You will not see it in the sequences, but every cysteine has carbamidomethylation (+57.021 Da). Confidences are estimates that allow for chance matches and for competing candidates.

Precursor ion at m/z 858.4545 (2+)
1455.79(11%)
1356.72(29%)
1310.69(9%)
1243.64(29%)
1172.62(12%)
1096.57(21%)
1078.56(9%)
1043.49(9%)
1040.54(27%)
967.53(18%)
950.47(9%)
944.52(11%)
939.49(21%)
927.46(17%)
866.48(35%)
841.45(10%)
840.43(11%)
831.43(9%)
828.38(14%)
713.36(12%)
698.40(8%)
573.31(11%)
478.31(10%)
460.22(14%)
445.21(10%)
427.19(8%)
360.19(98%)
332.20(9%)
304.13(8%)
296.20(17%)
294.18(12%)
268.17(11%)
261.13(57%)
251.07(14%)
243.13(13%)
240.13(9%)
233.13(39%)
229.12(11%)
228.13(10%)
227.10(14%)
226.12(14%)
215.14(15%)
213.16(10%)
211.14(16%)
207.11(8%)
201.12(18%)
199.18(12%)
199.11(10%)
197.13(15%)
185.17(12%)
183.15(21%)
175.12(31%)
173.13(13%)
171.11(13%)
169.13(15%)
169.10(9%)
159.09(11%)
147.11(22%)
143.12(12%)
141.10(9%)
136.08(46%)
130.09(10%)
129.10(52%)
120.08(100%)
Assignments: F immonium = 120.08; b3 = 360.19; b2 = 261.13; y1-H2O = 129.10; Y immonium = 136.08; a2 = 233.13; y8 = 866.48; y12 = 1356.72; y11 = 1243.64; y1 = 147.11; y10 = 1096.57; y9 = 967.53; b3-CH4SO = 296.20; b2-CH4SO = 197.13; internal-PAG = 226.12; internal-PAGYA = 460.22; internal-TP-CO = 171.11; y2 = 294.18; internal-LV-CO = 185.17; y13 = 1455.79; internal-PAGYAI = 573.31; y1-NH3 = 130.09; internal-LV = 213.16; internal-TP = 199.11; y4 = 478.31; a3 = 332.20; y10-H2O = 1078.56; internal-PA = 169.10; internal-PA-CO = 141.10
Proposed sequence: M(ox)LVLFETPAGYAIFK, probability 99%
Chemical formula: C83H126N16O21S
Monoisotopic mass: 1714.9004 Da
Mass error: -3.5 ppm
Bond coverage: 9 of 14
Observed mass: 1714.894 Da

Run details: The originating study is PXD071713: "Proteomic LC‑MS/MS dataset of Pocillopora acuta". The material is from Pocillopora acuta. For digestion, trypsin was used. Mass spectrometer: Q Exactive HF. Fragmentation method: HCD.